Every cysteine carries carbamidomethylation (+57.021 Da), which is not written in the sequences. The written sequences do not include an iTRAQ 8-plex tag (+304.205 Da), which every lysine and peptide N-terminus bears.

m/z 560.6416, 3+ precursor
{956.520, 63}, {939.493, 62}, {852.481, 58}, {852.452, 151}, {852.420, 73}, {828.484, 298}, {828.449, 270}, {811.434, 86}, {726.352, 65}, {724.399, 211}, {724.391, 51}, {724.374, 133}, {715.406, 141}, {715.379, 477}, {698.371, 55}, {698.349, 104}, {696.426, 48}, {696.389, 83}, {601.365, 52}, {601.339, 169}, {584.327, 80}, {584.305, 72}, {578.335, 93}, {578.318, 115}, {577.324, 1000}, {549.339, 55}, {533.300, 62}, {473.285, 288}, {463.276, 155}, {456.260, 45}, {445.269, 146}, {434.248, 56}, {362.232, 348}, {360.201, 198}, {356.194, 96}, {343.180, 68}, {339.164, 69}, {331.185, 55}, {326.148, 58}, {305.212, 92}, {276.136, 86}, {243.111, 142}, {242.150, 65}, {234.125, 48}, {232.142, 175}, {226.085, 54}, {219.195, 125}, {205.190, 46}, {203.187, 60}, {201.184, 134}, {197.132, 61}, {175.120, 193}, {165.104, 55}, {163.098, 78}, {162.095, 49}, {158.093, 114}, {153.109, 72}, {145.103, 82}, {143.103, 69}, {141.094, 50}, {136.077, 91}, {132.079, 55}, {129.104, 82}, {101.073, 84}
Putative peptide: GTNFQLNQLQGR - confident, 99%
Mods: only the fixed ones
Formula: C65[13C]7H118N23[15N]O22
Protein's organism: Felis catus
Measured neutral mass: 1678.903 Da
Labelled peaks:
y(1)	175.120
y(2)	232.142
y(3)	360.201
y(4)	473.285
y(5)	601.339
y(6)	715.379
y(7)	828.484
y(8)	956.520
b(1)	362.232
b(2)	463.276
b(3)	577.324
b(4)	724.391
b(5)	852.452
y(1)-NH3	158.093
y(4)-NH3	456.260
y(5)-NH3	584.305
y(6)-NH3	698.349
y(7)-NH3	811.434
y(8)-NH3	939.493
b(2)-H2O	445.269
a(3)	549.339
internal QL	242.150
internal FQ	276.136
internal QLN	356.194
cleaved tag	305.212

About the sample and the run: Sample source (organism): Felis catus. Recorded for this sample: time: 7 days post-infection. Digested with trypsin. Recorded on TripleTOF 5600.